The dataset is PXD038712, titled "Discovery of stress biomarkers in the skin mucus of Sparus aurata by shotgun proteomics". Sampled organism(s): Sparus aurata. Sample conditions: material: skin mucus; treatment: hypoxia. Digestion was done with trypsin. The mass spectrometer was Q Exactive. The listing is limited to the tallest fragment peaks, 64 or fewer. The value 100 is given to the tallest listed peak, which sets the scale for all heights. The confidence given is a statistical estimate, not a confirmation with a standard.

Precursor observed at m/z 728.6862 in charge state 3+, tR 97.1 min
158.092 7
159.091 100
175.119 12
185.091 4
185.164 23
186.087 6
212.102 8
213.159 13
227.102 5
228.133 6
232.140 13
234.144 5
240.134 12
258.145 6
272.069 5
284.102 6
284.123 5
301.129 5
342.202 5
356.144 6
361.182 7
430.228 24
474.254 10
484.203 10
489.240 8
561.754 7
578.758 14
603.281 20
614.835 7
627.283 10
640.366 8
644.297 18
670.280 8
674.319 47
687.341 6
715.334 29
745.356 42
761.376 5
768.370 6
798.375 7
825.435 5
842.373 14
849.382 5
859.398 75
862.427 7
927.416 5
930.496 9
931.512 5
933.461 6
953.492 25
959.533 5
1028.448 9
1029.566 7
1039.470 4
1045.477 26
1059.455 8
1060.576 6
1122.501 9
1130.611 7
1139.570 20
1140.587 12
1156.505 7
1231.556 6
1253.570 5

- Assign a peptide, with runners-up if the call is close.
  * VLEKPEEQWWNAANQEGR 0.99

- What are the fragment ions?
  175.119 -> y1 | 232.140 -> y2 | 361.182 -> y3 | 489.240 -> y4 | 603.281 -> y5 | 674.319 -> y6 | 745.356 -> y7 | 859.398 -> y8 | 1045.477 -> y9 | 1231.556 -> y10 | 213.159 -> b2 | 342.202 -> b3 | 825.435 -> b7 | 953.492 -> b8 | 1139.570 -> b9 | 158.092 -> y1-NH3 | 842.373 -> y8-NH3 | 1028.448 -> y9-NH3 | 185.164 -> a2 | 186.087 -> internal-NA | 227.102 -> internal-PE | 240.134 -> internal-EK-H2O | 258.145 -> internal-EK | 301.129 -> internal-WN | 356.144 -> internal-PEE | 484.203 -> internal-PEEQ | 670.280 -> internal-PEEQW | 159.091 -> immonium W
Apparently also in the isolation window: GGPLTVTDANLALGR/2 at m/z 727.90, with 212.102 -> b3 | 930.496 -> y9 | 1029.566 -> y10 | 1130.611 -> y11